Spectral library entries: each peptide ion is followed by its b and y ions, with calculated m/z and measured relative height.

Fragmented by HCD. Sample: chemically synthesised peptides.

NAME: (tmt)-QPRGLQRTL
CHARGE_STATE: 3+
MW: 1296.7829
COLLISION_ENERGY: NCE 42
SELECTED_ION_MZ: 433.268
(132.1019) 100 "y1"
(233.1496) 80 "y2"
(306.1950) 170 "b3++"
(334.7057) 150 "b4++"
(358.2288) 999 "b1"
(389.2507) 70 "y3"
(391.2477) 240 "b5++"
(455.2816) 470 "b2"
(470.7880) 120 "y8++"
(517.3093) 230 "y4"
(630.3933) 50 "y5"
(668.4041) 10 "b4"
(687.4148) 210 "y6"
(781.4882) 10 "b5"
(909.5468) 10 "b6"
$$$$

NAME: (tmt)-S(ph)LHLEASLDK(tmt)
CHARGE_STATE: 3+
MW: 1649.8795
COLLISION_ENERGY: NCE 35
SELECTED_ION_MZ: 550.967
(324.1594) 999 "b3++"
(376.2757) 629 "y1"
(380.7014) 230 "b4++"
(397.1686) 70 "b1"
(445.2227) 619 "b5++"
(480.7413) 210 "b6++"
(491.3027) 609 "y2"
(524.2573) 60 "b7++"
(604.3867) 280 "y3"
(647.3115) 250 "b3"
(691.4188) 450 "y4"
(760.3956) 30 "b4"
(762.4559) 390 "y5"
(891.4985) 190 "y6"
(1004.5825) 60 "y7"
$$$$

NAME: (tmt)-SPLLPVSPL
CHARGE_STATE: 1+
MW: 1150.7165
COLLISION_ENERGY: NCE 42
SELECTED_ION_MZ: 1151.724
(229.1547) 280 "y2"
(316.1867) 100 "y3"
(317.2022) 789 "b1"
(414.2550) 140 "b2"
(512.3079) 10 "y5"
(527.3391) 999 "b3"
(640.4232) 310 "b4"
(737.4759) 20 "b5"
(836.5443) 10 "b6"
$$$$

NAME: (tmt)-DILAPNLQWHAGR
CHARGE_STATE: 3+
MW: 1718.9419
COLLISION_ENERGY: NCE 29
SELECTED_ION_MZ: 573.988
(175.1190) 50 "y1"
(220.6219) 70 "y4++"
(232.1404) 60 "y2"
(303.1775) 150 "y3"
(313.6615) 100 "y5++"
(345.1971) 30 "b1"
(377.6908) 30 "y6++"
(434.2328) 90 "y7++"
(440.2365) 340 "y4"
(458.2812) 120 "b2"
(491.2543) 20 "y8++"
(539.7807) 370 "y9++"
(571.3653) 330 "b3"
(575.2993) 40 "y10++"
(626.3157) 589 "y5"
(642.4024) 999 "b4"
(709.3931) 50 "b10++"
(744.9117) 30 "b11++"
(754.3743) 350 "y6"
(773.4224) 30 "b12++"
(853.4981) 390 "b6"
(867.4584) 120 "y7"
(966.5822) 110 "b7"
(981.5013) 80 "y8"
(1078.5541) 90 "y9"
(1094.6407) 80 "b8"
(1280.7201) 30 "b9"
$$$$

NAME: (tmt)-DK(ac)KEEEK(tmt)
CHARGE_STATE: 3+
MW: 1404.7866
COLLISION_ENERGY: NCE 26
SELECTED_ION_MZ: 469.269
(322.2025) 899 "b3++"
(376.2757) 719 "y1"
(386.7238) 509 "b4++"
(451.2451) 350 "b5++"
(505.3183) 999 "y2"
(515.7664) 40 "b6++"
(634.3609) 460 "y3"
(643.3976) 180 "b3"
(763.4035) 310 "y4"
(772.4402) 40 "b4"
$$$$

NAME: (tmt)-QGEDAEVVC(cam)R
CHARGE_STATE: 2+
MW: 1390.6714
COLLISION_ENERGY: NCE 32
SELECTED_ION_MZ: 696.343
(175.1190) 420 "y1"
(335.1496) 90 "y2"
(358.2288) 420 "b1"
(415.2502) 70 "b2"
(434.2180) 70 "y3"
(533.2864) 350 "y4"
(544.2928) 170 "b3"
(659.3198) 929 "b4"
(662.3290) 50 "y5"
(730.3569) 140 "b5"
(733.3661) 999 "y6"
(848.3931) 170 "y7"
(859.3995) 639 "b6"
(958.4679) 460 "b7"
(977.4357) 50 "y8"
(1034.4572) 430 "y9"
(1057.5364) 320 "b8"
(1217.5670) 150 "b9"
$$$$

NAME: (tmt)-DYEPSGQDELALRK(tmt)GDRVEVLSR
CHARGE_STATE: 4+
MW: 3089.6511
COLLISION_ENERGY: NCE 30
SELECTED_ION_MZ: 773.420
(175.1190) 719 "y1"
(345.1971) 440 "b1"
(429.7614) 679 "y7++"
(474.3035) 120 "y4"
(515.7856) 40 "y9++"
(576.6862) 80 "y13+++"
(603.3461) 80 "y5"
(614.3809) 480 "y14+++"
(637.3031) 719 "b3"
(657.3951) 999 "y15+++"
(695.7374) 40 "y16+++"
(702.4145) 120 "y6"
(745.0549) 320 "b16+++"
(786.4415) 80 "y19+++"
(797.0886) 80 "b17+++"
(818.7924) 639 "y20+++"
(858.5156) 80 "y7"
(861.8066) 80 "y21+++"
(873.1256) 80 "b19+++"
(916.1610) 240 "y22+++"
(943.8431) 80 "b21+++"
(972.8538) 320 "b22+++"
(985.5891) 80 "y15++"
(1117.0787) 200 "b16++"
(1121.4949) 240 "b8"
(1250.5375) 80 "b9"
$$$$